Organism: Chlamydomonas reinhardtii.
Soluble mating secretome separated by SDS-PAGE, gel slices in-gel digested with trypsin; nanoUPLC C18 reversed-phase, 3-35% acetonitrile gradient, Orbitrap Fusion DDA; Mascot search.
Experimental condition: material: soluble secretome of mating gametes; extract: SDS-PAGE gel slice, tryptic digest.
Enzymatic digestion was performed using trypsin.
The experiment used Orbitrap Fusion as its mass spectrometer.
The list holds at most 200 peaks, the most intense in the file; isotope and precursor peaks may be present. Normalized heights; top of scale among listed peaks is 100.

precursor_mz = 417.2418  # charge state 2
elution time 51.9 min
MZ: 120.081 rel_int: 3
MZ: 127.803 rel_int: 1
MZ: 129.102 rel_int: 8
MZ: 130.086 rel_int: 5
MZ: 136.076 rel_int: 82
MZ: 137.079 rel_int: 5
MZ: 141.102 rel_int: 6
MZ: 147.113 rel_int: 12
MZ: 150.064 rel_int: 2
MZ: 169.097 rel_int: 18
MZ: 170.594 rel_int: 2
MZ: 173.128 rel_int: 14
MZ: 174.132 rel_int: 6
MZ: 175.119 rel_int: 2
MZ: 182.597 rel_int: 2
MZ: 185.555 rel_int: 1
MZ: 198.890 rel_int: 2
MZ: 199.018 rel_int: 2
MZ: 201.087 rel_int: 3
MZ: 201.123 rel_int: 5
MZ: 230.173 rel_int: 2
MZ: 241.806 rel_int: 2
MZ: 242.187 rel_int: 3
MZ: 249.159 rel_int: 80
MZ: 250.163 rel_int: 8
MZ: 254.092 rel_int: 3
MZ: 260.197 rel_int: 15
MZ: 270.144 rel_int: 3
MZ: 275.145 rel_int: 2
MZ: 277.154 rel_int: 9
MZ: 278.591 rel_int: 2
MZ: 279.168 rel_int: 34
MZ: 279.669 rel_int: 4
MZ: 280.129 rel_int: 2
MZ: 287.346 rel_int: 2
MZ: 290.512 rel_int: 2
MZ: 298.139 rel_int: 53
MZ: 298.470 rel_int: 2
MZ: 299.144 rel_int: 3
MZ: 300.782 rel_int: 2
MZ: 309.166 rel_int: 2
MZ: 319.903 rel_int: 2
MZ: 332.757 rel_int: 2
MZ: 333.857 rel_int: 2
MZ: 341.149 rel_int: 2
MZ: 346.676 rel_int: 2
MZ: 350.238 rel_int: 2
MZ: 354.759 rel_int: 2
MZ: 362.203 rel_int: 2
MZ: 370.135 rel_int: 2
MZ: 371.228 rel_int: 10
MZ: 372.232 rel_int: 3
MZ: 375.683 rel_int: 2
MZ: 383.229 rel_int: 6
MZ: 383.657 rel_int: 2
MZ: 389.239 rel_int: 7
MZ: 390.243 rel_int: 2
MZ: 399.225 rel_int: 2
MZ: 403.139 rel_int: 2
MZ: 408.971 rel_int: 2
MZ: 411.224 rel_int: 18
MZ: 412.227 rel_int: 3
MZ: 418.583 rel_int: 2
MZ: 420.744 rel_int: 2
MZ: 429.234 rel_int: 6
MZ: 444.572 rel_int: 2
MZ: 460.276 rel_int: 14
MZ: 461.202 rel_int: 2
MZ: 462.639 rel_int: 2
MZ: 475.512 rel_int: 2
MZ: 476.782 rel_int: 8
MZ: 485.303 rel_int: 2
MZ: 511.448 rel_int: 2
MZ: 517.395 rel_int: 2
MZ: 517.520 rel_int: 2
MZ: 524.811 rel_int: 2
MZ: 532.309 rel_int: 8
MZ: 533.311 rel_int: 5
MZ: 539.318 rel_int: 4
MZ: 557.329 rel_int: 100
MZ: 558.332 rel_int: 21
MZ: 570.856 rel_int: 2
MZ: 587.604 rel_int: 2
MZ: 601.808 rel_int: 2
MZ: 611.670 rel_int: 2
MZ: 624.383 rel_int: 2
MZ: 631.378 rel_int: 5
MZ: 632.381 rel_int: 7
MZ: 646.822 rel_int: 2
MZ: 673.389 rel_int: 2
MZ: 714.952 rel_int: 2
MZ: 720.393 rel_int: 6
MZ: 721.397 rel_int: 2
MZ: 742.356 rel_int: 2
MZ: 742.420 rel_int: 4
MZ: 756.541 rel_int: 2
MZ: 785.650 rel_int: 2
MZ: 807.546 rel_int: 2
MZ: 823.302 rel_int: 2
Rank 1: LYPAELK, 99%
Modifications: none
Molecular formula: C40H64N8O11
Theoretical neutral mass: 832.4695 Da
Explained intensity: 74%
Bond coverage: 6 of 6
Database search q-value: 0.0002
Protein's organism: Chlamydomonas reinhardtii
Precursor neutral mass: 832.469 Da
Order taken from the database: none
Identified fragments: y1 at 147.113, y2 at 260.197, y3 at 389.239, y4 at 460.276, y5 at 557.329, y5²⁺ at 279.168, y6 at 720.393, b2 at 277.154, y1-H2O at 129.102, y1-NH3 at 130.086, y2-H2O at 242.187, y3-H2O at 371.228, y5-H2O at 539.318, a2 at 249.159, internal-PA-CO at 141.102, internal-PA at 169.097, internal-AE at 201.087, internal-PAE-H2O at 280.129, internal-PAE at 298.139, internal-PAEL at 411.224, internal-YPAE at 461.202, immonium Y at 136.076, immonium Y iso1 at 137.079, a2 iso1 at 250.163, y5²⁺ iso1 at 279.669, internal-PAE iso1 at 299.144, y3-H2O iso1 at 372.232, y3 iso1 at 390.243, internal-PAEL iso1 at 412.227, y5 iso1 at 558.332, y6 iso1 at 721.397